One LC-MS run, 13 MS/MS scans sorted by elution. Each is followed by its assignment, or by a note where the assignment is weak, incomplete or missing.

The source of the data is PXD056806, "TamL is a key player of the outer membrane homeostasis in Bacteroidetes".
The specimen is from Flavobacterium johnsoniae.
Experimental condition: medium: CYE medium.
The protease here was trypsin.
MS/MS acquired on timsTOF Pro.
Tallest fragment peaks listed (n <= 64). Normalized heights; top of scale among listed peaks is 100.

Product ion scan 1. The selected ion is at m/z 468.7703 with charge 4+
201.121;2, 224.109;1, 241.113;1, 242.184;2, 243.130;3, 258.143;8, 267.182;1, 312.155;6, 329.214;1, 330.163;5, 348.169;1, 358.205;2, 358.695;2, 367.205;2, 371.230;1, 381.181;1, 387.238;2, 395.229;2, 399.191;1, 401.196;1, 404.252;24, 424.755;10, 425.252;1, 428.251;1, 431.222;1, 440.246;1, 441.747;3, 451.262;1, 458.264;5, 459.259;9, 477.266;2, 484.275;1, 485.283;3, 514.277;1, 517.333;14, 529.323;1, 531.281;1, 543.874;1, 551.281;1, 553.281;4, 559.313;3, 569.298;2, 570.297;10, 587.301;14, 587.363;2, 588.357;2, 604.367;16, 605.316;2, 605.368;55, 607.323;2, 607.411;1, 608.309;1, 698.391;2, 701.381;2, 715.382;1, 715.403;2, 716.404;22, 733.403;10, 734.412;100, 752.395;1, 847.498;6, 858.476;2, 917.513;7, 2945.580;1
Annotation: {"258.143": "y2-18", "358.205": "y7-17^2+", "395.229": "y8^2+", "404.252": "y3", "485.283": "b4-18", "604.367": "y5", "605.368": "y5 isotope", "715.403": "y7-17", "716.404": "y7-17 isotope"}
Peptide: LFLENPVLGVGAGLSKEK isolated at M+1
Estimated confidence: very low
Close rivals: n/a

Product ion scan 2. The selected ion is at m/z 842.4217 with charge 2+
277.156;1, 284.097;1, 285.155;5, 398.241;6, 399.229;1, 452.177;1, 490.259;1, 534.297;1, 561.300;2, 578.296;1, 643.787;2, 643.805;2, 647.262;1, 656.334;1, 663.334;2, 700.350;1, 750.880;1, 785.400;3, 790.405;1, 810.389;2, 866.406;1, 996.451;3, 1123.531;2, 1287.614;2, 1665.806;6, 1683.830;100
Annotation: {"285.155": "b3", "398.241": "b4", "561.300": "b5", "643.805": "y10^2+", "700.350": "y11^2+", "785.400": "y13^2+", "866.406": "y7", "1123.531": "y9", "1683.830": "p"}
Peptide: NAVIYKEENLYGDR
Estimated confidence: high
Close rivals: n/a
Modified residues: none
Precursor error: +1.5 ppm
Cleavages seen: 5 of 13
Residues the ladder does not order: A2-V3, K6-E7, E8-R14

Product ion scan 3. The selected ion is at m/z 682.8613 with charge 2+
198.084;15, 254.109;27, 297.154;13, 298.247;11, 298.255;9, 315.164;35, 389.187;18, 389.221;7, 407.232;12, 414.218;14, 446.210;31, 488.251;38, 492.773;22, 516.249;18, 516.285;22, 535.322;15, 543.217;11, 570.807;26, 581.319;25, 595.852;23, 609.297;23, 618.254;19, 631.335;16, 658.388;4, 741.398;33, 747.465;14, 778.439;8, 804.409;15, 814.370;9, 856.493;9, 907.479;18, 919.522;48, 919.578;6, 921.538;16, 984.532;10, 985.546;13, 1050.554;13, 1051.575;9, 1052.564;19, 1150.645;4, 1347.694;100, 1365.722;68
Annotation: {"198.084": "b2-18", "297.154": "b3-18", "315.164": "b3", "407.232": "y3", "446.210": "b4", "535.322": "y4", "543.217": "b5-18", "618.254": "b6", "747.465": "y6", "919.522": "y8", "1050.554": "y9"}
Peptide: NTVMN[+0.9840]GLVKPYK
Estimated confidence: low
Close rivals: n/a

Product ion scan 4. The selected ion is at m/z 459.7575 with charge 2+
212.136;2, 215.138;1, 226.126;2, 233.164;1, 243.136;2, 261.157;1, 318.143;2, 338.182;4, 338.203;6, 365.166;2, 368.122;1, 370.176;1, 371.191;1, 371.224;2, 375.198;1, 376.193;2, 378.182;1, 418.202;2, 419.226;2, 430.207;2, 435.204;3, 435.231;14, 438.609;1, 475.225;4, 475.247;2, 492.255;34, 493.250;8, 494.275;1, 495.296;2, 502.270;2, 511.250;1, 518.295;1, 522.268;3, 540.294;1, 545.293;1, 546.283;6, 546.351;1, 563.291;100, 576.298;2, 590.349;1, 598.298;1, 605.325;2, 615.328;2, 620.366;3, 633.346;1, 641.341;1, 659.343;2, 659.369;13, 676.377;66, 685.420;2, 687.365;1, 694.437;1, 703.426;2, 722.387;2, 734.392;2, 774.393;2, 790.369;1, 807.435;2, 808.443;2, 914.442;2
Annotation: {"215.138": "a2", "243.136": "b2", "318.143": "GPY internal", "338.182": "y2", "338.203": "b3-18", "418.202": "y3-17", "435.231": "y3", "475.225": "y4-17", "492.255": "y4", "563.291": "y5", "659.343": "y6-17", "676.377": "y6"}
Peptide: ELIAGPYR
Estimated confidence: very high
Close rivals: n/a
Modified residues: none
Precursor error: +3.7 ppm
Cleavages seen: 5 of 7
Residues the ladder does not order: E1-L2, Y7-R8

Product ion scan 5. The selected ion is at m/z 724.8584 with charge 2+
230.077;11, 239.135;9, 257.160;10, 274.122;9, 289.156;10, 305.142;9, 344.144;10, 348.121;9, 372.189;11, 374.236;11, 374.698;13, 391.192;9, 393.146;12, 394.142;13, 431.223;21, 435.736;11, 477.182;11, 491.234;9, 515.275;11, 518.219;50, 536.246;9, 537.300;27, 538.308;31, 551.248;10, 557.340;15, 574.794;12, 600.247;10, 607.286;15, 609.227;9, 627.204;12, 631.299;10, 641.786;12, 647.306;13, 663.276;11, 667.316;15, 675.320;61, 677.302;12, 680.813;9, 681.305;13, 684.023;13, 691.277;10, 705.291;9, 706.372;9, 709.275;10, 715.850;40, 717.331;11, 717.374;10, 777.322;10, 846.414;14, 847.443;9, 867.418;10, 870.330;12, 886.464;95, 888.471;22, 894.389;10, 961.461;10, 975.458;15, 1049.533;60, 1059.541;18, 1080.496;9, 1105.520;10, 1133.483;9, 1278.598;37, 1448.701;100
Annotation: {"257.160": "y2-18", "374.236": "y3", "537.300": "y4", "675.320": "y11^2+", "706.372": "y6-17", "709.275": "b6-17", "715.850": "p-18^2+", "886.464": "y7", "894.389": "b8-18", "1049.533": "y8", "1278.598": "y10", "1448.701": "p"}
Peptide: VAN[+0.9840]NYYSVYVQK
Estimated confidence: low
Close rivals: VANN[+0.9840]YYSVYVQK - low
The fragments leave the site open.

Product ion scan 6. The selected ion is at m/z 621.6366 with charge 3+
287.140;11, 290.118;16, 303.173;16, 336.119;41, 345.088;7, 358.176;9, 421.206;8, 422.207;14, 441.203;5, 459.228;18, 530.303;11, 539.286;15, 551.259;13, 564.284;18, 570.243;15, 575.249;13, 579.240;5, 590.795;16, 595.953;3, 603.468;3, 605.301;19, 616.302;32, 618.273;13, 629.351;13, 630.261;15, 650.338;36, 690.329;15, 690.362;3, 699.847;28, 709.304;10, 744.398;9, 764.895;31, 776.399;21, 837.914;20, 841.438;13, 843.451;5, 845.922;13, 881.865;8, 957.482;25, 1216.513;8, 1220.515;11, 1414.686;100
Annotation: {"303.173": "y3", "336.119": "b3", "530.303": "y5", "564.284": "y15^3+", "650.338": "y12^2+", "744.398": "y7", "845.922": "y15^2+", "1216.513": "b11-18", "1414.686": "y13"}
Peptide: GDYLDTN[+0.9840]KNPDVNLGAR
Estimated confidence: low
Close rivals: GDYLDTNKN[+0.9840]PDVNLGAR - low
The fragments leave the site open.

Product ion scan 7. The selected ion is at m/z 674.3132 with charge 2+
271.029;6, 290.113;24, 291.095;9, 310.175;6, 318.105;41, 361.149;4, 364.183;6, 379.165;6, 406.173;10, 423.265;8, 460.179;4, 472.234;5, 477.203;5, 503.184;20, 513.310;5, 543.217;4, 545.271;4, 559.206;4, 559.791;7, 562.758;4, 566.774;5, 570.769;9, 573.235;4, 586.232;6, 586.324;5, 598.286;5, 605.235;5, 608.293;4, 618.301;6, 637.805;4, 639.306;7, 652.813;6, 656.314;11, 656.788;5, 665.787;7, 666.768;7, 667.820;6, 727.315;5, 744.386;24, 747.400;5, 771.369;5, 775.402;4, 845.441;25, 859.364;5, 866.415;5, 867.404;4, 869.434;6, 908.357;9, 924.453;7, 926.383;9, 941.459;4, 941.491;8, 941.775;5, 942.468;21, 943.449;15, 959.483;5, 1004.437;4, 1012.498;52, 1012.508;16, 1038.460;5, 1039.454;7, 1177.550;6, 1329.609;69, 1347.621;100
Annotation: {"290.113": "a3", "310.175": "y2", "318.105": "b3", "364.183": "y6-17^2+", "406.173": "GYAN internal", "423.265": "y3", "503.184": "b5", "586.232": "b6-18", "586.324": "y4", "744.386": "y6", "845.441": "y7", "908.357": "b9-17", "941.459": "y8-18", "942.468": "y8-17", "959.483": "y8", "1012.508": "y9-18", "1038.460": "b10", "1347.621": "p"}
Peptide: N[-17.0265]GYANTASYLYK
Estimated confidence: low
Close rivals: NGYAN[-17.0265]TASYLYK - very low
The fragments leave the site open.

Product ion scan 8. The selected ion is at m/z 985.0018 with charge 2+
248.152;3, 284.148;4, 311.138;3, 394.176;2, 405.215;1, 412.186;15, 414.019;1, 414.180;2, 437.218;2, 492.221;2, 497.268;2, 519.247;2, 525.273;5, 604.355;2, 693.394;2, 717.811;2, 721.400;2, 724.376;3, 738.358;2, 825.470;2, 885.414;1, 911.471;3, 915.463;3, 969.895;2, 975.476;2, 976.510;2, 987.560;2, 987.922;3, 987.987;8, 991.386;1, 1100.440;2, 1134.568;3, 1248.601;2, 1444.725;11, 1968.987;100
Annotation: {"311.138": "b2", "394.176": "b3-18", "412.186": "b3", "525.273": "b4", "604.355": "y5", "693.394": "a6", "721.400": "b6", "911.471": "y17^2+", "1134.568": "y11", "1248.601": "y12", "1444.725": "y14", "1968.987": "p"}
Peptide: FYTIPVNGGN[+0.9840]ATEIKDTK
Estimated confidence: moderate
Close rivals: FYTIPVN[+0.9840]GGNATEIKDTK - very low
The fragments leave the site open.

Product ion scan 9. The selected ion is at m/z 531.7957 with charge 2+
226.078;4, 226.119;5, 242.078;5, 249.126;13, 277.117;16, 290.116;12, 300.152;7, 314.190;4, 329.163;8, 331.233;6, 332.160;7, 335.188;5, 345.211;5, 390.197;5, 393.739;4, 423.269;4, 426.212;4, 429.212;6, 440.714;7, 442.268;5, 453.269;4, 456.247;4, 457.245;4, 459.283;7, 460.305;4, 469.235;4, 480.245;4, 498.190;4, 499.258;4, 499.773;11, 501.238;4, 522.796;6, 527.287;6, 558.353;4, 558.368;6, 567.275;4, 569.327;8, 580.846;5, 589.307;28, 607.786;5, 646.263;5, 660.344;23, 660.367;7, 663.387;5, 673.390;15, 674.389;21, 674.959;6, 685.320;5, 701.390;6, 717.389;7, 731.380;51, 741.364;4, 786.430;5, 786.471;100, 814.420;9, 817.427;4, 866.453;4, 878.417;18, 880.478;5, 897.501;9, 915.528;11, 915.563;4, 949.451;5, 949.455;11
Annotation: {"249.126": "a2", "277.117": "b2", "331.233": "y3", "390.197": "b3", "393.739": "y7^2+", "442.268": "y4-17", "456.247": "LDVQ internal", "522.796": "p-18^2+", "558.368": "y5", "673.390": "y6", "786.471": "y7", "897.501": "y8-18", "915.528": "y8"}
Peptide: FQ[+0.9840]LDVQIAK
Estimated confidence: very high
Close rivals: n/a
Modified residues: deamidation on Q2
Precursor error: +1.1 ppm
Cleavages seen: 5 of 8
Residues the ladder does not order: V5-Q6, I7-K9

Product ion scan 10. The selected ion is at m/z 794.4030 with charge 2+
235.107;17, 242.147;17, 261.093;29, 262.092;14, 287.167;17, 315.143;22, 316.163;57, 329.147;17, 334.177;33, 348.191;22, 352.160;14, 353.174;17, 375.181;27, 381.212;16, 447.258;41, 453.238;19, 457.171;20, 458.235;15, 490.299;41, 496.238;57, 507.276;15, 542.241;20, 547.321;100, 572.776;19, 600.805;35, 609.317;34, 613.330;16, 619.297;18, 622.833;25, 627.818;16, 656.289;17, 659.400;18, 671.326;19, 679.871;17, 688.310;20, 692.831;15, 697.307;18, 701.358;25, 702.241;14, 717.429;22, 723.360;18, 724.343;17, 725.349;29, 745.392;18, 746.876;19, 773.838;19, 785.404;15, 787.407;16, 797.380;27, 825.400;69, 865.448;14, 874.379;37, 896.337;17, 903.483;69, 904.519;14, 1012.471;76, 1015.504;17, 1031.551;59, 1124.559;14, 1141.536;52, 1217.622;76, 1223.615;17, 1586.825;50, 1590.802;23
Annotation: {"316.163": "b3-18", "334.177": "b3", "348.191": "SFL internal", "381.212": "y3", "447.258": "b4", "496.238": "y4", "609.317": "y5", "619.297": "y11-17^2+", "627.818": "y11^2+", "692.831": "y12-17^2+", "701.358": "y12^2+", "724.343": "y6", "745.392": "b7-18", "785.404": "p-18^2+", "825.400": "y7", "1141.536": "y10"}
Peptide: VSFLQSTTN[+0.9840]LDFSK
Estimated confidence: high
Close rivals: n/a
Modified residues: deamidation on N9
Precursor error: +5.4 ppm
Cleavages seen: 8 of 13
Residues the ladder does not order: V1-S2, Q5-T7, F12-K14

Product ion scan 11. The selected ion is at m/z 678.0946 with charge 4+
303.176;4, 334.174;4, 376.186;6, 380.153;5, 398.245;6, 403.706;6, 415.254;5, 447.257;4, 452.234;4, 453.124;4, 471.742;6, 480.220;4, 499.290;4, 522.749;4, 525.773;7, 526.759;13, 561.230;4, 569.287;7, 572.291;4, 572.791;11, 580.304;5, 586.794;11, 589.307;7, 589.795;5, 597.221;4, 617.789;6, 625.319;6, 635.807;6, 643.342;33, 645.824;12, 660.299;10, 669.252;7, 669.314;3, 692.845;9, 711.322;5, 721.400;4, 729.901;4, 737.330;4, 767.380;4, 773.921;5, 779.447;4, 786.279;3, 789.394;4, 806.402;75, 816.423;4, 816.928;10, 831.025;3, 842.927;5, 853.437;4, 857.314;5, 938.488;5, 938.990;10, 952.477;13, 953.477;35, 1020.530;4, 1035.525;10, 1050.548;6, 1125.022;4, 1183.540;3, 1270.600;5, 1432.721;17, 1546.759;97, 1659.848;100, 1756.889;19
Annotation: {"334.174": "b3", "376.186": "FLD internal", "403.706": "y7^2+", "447.257": "b4", "525.773": "y9^2+", "625.319": "y6-18", "643.342": "y6", "806.402": "y7", "952.477": "b16^2+", "953.477": "y8", "1546.759": "b13", "1659.848": "b14", "1756.889": "b15"}
Peptide: YIGLKDENTHFLDLPFYET[-18.0106]GQVK
Estimated confidence: very low
Close rivals: YIGLKDENTHFLDLPFYE[-18.0106]TGQVK - very low
The fragments leave the site open.

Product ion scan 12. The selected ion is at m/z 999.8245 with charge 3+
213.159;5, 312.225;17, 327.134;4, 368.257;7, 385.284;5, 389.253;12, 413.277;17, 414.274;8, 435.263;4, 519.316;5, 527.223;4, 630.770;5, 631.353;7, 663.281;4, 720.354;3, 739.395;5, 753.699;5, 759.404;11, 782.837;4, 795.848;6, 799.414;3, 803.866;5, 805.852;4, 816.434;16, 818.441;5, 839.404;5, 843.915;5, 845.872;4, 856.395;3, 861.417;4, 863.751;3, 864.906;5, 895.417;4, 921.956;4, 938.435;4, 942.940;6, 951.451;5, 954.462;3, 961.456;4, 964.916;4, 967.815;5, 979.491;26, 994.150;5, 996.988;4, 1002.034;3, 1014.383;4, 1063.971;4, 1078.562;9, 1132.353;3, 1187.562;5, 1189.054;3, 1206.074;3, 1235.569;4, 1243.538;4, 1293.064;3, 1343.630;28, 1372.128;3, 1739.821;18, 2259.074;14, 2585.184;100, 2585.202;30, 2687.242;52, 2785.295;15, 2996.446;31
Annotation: {"213.159": "b2", "312.225": "b3", "389.253": "y3", "413.277": "b4", "631.353": "y5", "739.395": "b7", "759.404": "y6", "799.414": "y7-17", "816.434": "y7", "818.441": "b8-18", "979.491": "y8", "994.150": "p-17^3+", "1078.562": "y9", "1235.569": "y21-18^2+", "1343.630": "y23^2+", "1739.821": "b16-17", "2259.074": "y19", "2585.184": "y22", "2785.295": "y24"}
Peptide: VLVTPDNPYGLTFDTTYVYGQNQTIR + a sodium ion in place of a proton (+21.982 Da) (site open)
Estimated confidence: low
Close rivals: n/a

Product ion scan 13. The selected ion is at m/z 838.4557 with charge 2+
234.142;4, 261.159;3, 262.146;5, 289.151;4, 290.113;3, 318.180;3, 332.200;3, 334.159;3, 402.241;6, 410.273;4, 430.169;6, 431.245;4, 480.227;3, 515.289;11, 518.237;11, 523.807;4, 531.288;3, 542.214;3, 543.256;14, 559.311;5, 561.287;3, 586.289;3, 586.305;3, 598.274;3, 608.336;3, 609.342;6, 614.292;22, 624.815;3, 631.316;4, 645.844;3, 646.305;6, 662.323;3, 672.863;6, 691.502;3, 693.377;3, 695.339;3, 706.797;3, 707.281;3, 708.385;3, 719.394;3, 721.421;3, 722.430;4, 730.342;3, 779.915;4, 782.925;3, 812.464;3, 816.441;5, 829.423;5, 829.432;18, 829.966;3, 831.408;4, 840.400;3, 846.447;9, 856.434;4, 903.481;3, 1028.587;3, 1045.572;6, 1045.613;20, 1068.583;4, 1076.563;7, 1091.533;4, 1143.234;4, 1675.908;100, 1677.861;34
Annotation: {"234.142": "y2", "261.159": "b2", "332.200": "b3", "543.256": "b5-17", "608.336": "y5", "614.292": "b6-17", "631.316": "b6", "672.863": "y13^2+", "708.385": "y14^2+", "721.421": "y6", "1028.587": "y10-17", "1045.613": "y10", "1068.583": "b11", "1675.908": "p"}
Peptide: IFANNAPGGIINFISK
Estimated confidence: moderate
Close rivals: n/a